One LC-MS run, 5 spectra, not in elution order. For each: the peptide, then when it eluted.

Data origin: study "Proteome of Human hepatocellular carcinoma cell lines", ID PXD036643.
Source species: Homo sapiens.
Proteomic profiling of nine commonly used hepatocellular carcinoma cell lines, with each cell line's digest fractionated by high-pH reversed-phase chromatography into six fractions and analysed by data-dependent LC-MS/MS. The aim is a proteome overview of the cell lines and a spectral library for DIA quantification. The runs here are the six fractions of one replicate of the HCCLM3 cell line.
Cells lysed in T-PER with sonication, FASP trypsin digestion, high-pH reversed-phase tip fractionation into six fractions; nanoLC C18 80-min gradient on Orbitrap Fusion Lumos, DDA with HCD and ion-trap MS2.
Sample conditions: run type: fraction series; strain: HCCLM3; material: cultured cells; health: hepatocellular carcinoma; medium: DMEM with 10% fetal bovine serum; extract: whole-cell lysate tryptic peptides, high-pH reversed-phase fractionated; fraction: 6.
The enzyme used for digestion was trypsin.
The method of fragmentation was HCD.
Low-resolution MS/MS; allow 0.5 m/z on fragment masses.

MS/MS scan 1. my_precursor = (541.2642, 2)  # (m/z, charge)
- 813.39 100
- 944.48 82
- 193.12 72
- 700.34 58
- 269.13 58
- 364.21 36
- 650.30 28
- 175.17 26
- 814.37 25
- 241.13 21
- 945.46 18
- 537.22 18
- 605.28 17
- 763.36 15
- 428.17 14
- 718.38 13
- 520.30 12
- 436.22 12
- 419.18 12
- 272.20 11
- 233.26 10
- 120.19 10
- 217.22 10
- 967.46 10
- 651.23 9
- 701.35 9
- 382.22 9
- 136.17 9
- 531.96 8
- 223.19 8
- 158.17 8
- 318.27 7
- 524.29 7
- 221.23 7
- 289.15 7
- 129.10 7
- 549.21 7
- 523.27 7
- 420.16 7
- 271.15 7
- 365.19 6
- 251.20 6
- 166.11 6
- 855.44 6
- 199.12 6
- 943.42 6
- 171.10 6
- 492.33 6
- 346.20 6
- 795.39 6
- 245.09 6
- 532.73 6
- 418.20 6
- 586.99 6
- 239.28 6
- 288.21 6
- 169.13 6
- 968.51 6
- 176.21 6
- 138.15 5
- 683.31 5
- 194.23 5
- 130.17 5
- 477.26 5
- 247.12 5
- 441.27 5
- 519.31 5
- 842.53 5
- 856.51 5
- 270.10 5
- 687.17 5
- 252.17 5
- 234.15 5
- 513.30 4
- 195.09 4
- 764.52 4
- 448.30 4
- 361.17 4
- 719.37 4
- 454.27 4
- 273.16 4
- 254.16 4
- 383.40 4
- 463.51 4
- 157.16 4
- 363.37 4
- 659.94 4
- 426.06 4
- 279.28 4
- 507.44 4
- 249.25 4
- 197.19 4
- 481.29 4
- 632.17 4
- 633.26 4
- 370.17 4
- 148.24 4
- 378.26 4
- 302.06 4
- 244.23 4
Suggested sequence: HMIYTFGGR
Confidence: 99%
Explained peaks: 120.19 imm(F), 136.17 imm(Y), 157.16 y1-H2O, 175.17 y1, 241.13 a2, 251.20 b2-H2O, 269.13 b2, 271.15 y3-H2O, 272.20 y3-NH3, 289.15 y3, 364.21 b3-H2O, 382.22 b3, 419.18 y4-NH3, 436.22 y4, 519.31 y5-H2O, 520.30 y5-NH3, 537.22 y5, 683.31 y6-NH3, 700.34 y6, 701.35 y6 iso1, 795.39 y7-H2O, 813.39 y7, 814.37 y7 iso1, 944.48 y8, 945.46 y8 iso1
Retention time: 36.8 min

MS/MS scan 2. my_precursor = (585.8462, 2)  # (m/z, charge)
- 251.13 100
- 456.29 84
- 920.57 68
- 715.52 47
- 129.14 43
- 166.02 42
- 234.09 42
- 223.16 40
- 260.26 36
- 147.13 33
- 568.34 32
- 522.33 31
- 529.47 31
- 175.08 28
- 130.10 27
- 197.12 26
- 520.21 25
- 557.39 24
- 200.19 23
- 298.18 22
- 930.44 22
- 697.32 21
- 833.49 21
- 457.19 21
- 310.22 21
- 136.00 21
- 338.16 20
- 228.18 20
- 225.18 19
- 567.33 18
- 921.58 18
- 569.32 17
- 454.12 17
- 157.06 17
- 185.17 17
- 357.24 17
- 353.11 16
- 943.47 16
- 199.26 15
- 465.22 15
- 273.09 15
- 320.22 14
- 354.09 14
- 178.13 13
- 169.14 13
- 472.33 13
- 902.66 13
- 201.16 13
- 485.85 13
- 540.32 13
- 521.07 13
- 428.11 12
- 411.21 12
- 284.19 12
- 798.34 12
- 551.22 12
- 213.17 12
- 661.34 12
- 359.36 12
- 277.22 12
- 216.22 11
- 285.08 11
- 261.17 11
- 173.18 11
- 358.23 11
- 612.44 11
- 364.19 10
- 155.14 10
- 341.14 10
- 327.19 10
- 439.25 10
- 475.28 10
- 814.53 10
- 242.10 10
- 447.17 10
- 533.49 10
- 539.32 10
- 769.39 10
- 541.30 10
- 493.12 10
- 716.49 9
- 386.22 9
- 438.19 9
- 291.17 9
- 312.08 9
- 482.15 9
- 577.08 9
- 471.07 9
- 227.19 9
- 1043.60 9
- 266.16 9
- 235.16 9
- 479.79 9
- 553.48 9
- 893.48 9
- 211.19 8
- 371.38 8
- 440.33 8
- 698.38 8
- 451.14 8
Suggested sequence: LHSLYTPVIK
Confidence: 99%
Explained peaks: 129.14 y1-H2O, 136.00 imm(Y), 147.13 y1, 223.16 a2, 251.13 b2, 260.26 y2, 310.22 a3, 320.22 b3-H2O, 338.16 b3, 359.36 y3, 456.29 y4, 457.19 y4 iso1, 529.47 y9++, 540.32 y5-NH3, 557.39 y5, 577.08 precursor-H2O++, 715.52 b6, 716.49 b6 iso1, 833.49 y7, 893.48 b8-H2O, 920.57 y8, 921.58 y8 iso1
Retention time: 39.8 min

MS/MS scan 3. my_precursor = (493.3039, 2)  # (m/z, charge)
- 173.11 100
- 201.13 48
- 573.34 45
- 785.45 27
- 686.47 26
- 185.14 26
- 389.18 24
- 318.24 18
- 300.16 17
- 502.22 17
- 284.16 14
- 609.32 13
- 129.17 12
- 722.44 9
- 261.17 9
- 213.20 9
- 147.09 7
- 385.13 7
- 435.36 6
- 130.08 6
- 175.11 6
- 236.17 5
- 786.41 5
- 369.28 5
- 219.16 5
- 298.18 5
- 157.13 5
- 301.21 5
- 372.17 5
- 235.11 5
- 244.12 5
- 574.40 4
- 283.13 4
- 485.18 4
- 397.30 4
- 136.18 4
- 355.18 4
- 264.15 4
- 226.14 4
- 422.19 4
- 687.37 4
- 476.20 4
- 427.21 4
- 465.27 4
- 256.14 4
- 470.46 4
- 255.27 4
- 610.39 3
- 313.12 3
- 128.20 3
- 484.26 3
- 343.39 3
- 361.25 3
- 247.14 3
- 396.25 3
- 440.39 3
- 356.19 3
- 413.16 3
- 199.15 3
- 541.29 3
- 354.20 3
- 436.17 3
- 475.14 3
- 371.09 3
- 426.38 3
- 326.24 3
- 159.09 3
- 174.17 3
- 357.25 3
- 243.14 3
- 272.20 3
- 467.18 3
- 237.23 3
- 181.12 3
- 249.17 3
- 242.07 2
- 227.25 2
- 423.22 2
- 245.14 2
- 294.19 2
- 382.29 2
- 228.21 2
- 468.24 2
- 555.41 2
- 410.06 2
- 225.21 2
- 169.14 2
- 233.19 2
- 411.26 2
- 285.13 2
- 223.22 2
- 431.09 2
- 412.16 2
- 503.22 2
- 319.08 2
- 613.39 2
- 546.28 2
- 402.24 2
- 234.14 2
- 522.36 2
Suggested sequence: EAVLQGLKK
Confidence: 85%
Explained peaks: 129.17 y1-H2O, 147.09 y1, 173.11 a2, 201.13 b2, 272.20 a3, 300.16 b3, 413.16 b4, 541.29 b5, 573.34 y5, 574.40 y5 iso1, 686.47 y6, 687.37 y6 iso1, 785.45 y7, 786.41 y7 iso1
Retention time: 46.2 min

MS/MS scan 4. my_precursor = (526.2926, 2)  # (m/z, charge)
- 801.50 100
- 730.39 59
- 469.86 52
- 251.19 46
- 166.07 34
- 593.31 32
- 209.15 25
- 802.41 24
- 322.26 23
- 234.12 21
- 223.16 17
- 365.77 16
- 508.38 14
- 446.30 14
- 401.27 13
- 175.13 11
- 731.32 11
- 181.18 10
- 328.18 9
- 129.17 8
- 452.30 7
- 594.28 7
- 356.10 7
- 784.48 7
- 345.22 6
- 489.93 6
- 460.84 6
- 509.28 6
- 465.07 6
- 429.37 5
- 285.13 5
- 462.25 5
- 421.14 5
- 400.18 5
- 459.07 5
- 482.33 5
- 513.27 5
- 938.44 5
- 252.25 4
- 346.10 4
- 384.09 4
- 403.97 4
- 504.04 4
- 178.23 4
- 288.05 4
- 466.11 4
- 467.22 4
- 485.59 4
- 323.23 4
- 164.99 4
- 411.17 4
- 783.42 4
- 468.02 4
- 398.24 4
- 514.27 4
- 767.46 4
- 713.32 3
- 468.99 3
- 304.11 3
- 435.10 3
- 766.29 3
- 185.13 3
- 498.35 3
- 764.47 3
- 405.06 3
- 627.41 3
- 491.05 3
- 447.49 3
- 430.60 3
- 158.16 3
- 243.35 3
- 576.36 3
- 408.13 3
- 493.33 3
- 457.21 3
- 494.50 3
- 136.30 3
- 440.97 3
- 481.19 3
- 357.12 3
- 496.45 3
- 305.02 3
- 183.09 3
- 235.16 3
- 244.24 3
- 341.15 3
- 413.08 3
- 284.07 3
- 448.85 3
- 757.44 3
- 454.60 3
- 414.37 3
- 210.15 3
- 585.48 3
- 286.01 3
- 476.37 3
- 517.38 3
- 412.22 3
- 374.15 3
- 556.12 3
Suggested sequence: IHAHFTGLR
Confidence: 99%
Explained peaks: 175.13 y1, 223.16 a2, 234.12 b2-NH3, 251.19 b2, 322.26 b3, 328.18 y3-NH3, 345.22 y3, 365.77 y6++, 401.27 y7++, 446.30 y4, 447.49 y4 iso1, 469.86 y8++, 576.36 y5-NH3, 593.31 y5, 594.28 y5 iso1, 730.39 y6, 731.32 y6 iso1, 764.47 b7, 783.42 y7-H2O, 801.50 y7, 802.41 y7 iso1, 938.44 y8
Retention time: 23.8 min

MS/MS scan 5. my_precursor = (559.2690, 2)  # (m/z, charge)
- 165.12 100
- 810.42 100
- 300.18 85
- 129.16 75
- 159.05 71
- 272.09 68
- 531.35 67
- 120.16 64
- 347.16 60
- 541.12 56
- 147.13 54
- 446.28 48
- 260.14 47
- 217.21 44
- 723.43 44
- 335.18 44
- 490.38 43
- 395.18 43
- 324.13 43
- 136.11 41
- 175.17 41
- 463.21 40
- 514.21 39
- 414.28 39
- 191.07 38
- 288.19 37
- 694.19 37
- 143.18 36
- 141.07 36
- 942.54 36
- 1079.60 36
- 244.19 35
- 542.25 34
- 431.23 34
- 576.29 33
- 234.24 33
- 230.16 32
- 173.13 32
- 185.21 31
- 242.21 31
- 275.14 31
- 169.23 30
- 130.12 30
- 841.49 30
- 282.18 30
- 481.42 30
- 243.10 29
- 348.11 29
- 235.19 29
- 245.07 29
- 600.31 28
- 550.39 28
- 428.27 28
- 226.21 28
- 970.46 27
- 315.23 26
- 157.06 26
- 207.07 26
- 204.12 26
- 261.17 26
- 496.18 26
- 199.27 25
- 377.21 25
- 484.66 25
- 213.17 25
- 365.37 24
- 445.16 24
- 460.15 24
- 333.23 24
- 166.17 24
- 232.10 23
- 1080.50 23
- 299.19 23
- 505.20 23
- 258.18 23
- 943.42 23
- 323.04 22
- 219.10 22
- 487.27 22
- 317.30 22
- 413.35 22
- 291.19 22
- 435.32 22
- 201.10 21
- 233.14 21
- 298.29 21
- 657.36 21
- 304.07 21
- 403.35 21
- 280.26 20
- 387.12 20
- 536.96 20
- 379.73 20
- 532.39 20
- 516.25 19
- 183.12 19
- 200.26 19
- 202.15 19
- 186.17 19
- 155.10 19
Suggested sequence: FC(+57.02)SFLQTSK
Confidence: 99%
Explained peaks: 147.13 y1, 232.10 y4++, 234.24 y2, 335.18 y3, 377.21 b3-H2O, 395.18 b3, 463.21 y4, 550.39 precursor-H2O++, 576.29 y5, 723.43 y6, 810.42 y7, 970.46 y8
Retention time: 45.0 min